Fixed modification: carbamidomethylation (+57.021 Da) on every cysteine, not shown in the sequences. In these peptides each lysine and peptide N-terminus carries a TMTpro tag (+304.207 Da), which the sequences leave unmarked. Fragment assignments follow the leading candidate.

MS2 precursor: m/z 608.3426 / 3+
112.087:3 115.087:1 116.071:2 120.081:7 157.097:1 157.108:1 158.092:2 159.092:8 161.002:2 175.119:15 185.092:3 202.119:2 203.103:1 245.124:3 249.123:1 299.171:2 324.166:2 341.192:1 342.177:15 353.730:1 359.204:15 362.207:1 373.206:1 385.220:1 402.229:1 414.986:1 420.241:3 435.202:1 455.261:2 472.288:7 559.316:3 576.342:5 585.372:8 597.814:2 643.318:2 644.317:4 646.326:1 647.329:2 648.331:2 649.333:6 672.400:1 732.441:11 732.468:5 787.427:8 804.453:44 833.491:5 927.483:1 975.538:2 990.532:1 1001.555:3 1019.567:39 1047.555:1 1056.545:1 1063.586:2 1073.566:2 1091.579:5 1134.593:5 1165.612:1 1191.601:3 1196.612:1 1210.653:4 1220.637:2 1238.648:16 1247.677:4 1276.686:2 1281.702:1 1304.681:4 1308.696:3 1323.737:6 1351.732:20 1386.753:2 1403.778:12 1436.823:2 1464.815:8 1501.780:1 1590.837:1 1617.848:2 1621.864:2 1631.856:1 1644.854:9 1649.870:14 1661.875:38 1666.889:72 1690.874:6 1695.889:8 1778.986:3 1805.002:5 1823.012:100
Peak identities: 112.087 Imm-R-NH3; 120.081 Imm-F; 157.097 int. PS-CO; 157.108 y1-H2O; 158.092 y1-NH3; 159.092 Imm-W; 175.119 y1; 185.092 int. PS; 245.124 y2-NH3; 249.123 int. TF; 341.192 y3-H2O; 342.177 y3-NH3; 359.204 y3; 362.207 int. TFL; 385.220 int. RLD; 420.241 b1; 435.202 int. WTF; 455.261 y4-NH3; 472.288 y4; 559.316 b2-NH3; 576.342 b2; 585.372 y5; 672.400 b3-NH3; 732.441 y6; 787.427 b4-NH3; 804.453 b4; 833.491 y7; 990.532 b5; 1001.555 y8-H2O; 1019.567 y8; 1063.586 a6; 1073.566 b6-H2O; 1091.579 b6; 1134.593 y9; 1210.653 a7; 1220.637 b7-H2O; 1238.648 b7; 1247.677 y10; 1323.737 a8; 1351.732 b8; 1386.753 y11-NH3; 1403.778 y11; 1436.823 a9; 1464.815 b9; 1823.012 parent
Sequences that fit:
1. DRLDWTFLLPSR - 99%
Mods: only the fixed ones
Formula: C78[13C]7H132N20[15N]2O22
Matched intensity: 65%
Cleavages seen: 10 of 11
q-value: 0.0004
Protein: Neutral cholesterol ester hydrolase 1 (NCEH1, A0A9F2WJI0)
Residues: 284-295
Species: Python bivittatus
Stretches of unproven order: P10-S11

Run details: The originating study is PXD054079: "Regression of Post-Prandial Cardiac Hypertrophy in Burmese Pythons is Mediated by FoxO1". Sample organism: Python bivittatus. The proteins underwent trypsin digestion. Instrument | Q Exactive HF-X. These are deconvoluted peaks, so an ion of higher charge, the precursor included, can appear at its 1+ m/z.